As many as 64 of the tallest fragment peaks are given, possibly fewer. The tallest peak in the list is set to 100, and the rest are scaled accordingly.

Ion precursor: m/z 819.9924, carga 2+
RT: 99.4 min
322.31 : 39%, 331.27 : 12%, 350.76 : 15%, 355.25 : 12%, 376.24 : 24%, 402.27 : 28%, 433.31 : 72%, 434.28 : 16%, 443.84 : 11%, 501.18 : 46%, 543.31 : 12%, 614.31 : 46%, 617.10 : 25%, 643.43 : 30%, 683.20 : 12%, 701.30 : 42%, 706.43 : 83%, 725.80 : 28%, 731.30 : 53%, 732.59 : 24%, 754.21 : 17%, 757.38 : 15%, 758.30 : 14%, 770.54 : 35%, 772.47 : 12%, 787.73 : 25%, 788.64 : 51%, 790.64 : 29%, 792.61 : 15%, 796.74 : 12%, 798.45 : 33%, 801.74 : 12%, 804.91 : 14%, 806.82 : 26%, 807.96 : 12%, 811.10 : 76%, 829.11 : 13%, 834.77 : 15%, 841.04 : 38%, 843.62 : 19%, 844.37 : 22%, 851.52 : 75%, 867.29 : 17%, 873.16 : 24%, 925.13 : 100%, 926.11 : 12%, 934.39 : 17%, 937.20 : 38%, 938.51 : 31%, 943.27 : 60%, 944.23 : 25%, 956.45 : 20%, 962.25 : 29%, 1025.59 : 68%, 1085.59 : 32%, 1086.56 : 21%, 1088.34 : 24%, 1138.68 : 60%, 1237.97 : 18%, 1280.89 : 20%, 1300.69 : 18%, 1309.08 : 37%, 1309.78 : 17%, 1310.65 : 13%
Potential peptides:
  [+229.1629]-TAVLSSPPAVAQLR | 99%
Formula: C70[13C]4H128N19[15N]O21 | Precursor mass error: +2.1 ppm | Matched intensity: 31% | Source protein: Uncharacterized protein (PAPYR_1633, A0ABQ8USX7) | Residues: 56-69 | Taxon: Paratrimastix pyriformis
Peak identities:
322.31 : 39% <n/a>, 331.27 : 12% <b1>, 350.76 : 15% <n/a>, 355.25 : 12% <n/a>, 376.24 : 24% <n/a>, 402.27 : 28% <b2>, 433.31 : 72% <n/a>, 434.28 : 16% <n/a>, 443.84 : 11% <n/a>, 501.18 : 46% <b3>, 543.31 : 12% <n/a>, 614.31 : 46% <b4>, 617.10 : 25% <n/a>, 643.43 : 30% <n/a>, 683.20 : 12% <n/a>, 701.30 : 42% <b5>, 706.43 : 83% <n/a>, 725.80 : 28% <n/a>, 731.30 : 53% <n/a>, 732.59 : 24% <n/a>, 754.21 : 17% <n/a>, 757.38 : 15% <n/a>, 758.30 : 14% <n/a>, 770.54 : 35% <b6-H2O>, 772.47 : 12% <n/a>, 787.73 : 25% <n/a>, 788.64 : 51% <b6>, 790.64 : 29% <n/a>, 792.61 : 15% <n/a>, 796.74 : 12% <n/a>, 798.45 : 33% <n/a>, 801.74 : 12% <n/a>, 804.91 : 14% <n/a>, 806.82 : 26% <n/a>, 807.96 : 12% <n/a>, 811.10 : 76% <p-H2O(2+)>, 829.11 : 13% <n/a>, 834.77 : 15% <n/a>, 841.04 : 38% <n/a>, 843.62 : 19% <n/a>, 844.37 : 22% <n/a>, 851.52 : 75% <y8>, 867.29 : 17% <n/a>, 873.16 : 24% <n/a>, 925.13 : 100% <n/a>, 926.11 : 12% <n/a>, 934.39 : 17% <n/a>, 937.20 : 38% <n/a>, 938.51 : 31% <y9>, 943.27 : 60% <n/a>, 944.23 : 25% <n/a>, 956.45 : 20% <n/a>, 962.25 : 29% <n/a>, 1025.59 : 68% <y10>, 1085.59 : 32% <n/a>, 1086.56 : 21% <n/a>, 1088.34 : 24% <n/a>, 1138.68 : 60% <y11>, 1237.97 : 18% <y12>, 1280.89 : 20% <n/a>, 1300.69 : 18% <n/a>, 1309.08 : 37% <n/a>, 1309.78 : 17% <n/a>, 1310.65 : 13% <n/a>

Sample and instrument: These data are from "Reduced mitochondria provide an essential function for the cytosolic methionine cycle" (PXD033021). Organism: Paratrimastix pyriformis. Experimental condition: material: cells; tmt channels: differential centrifugation subcellular fractions (LOPIT). Peptides were produced with trypsin as the protease. Instrument: Orbitrap Fusion (fragmentation by CID). Low-resolution MS/MS; allow 0.5 m/z on fragment masses.